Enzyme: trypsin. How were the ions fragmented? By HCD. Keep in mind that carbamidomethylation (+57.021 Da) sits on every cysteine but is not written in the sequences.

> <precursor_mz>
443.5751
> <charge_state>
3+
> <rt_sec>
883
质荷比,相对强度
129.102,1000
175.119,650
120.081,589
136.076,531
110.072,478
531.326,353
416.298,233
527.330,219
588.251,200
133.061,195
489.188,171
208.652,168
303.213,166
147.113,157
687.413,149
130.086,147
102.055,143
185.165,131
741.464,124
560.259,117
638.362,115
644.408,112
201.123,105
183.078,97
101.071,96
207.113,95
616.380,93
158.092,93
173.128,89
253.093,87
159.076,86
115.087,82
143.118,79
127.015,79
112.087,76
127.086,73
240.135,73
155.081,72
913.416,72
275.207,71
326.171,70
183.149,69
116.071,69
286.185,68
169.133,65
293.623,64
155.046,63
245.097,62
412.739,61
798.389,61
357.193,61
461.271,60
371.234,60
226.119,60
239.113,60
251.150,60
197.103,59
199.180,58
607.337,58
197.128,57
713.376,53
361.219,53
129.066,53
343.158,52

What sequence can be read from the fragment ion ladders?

Neutral precursor mass: 1327.703 Da, from m/z 443.5751 at charge 3+.

y ions, from the C-terminus, starting at water plus a proton (19.018):
y1 175.119: +156.101 = R
y2 303.213: +128.094 = K
y3 416.298: +113.085 = L/I
y4 531.326: +115.028 = D
y5 644.408: +113.082 = L/I
y6 741.464: +97.056 = P
Step from the final y ion to the whole peptide (MH+): 587.25 = residues not identified by this step

Take a proton (1.007) as the start and read the b series from the N-terminus:
b? 489.188: +488.181 = residues not identified by this step
b? 588.251: +99.063 = V
b? 798.389: +210.138 = a gap that may be L/I + P (this step gives no order)
b? 913.416: +115.027 = D
From the final b ion to the whole peptide (MH+ minus water): 397.28 = residues not identified by this step

Together the steps give (488.181 Da)VPLDLKR, with each open stretch written as its mass. Read L as L or I.

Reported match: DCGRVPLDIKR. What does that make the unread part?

DC[Carbamidomethyl]GR weighs 488.180, for the gap of 488.181.
Calculated mass 1327.703 Da; observed 1327.703 Da.

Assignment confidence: 99%
Fragment matches: R-NH3 immonium = 112.09, y1-NH3+ = 158.09, y1+ = 175.12, y3++ = 208.65, b4++ = 245.10, y2-NH3+ = 286.19, y2+ = 303.21, PLD internal = 326.17, b6++ = 343.16, y6++ = 371.23, y3+ = 416.30, b4+ = 489.19, y9++ = 527.33, y4+ = 531.33, a5+ = 560.26, b5+ = 588.25, y5+ = 644.41, y6+ = 741.46, b7+ = 798.39, b8+ = 913.42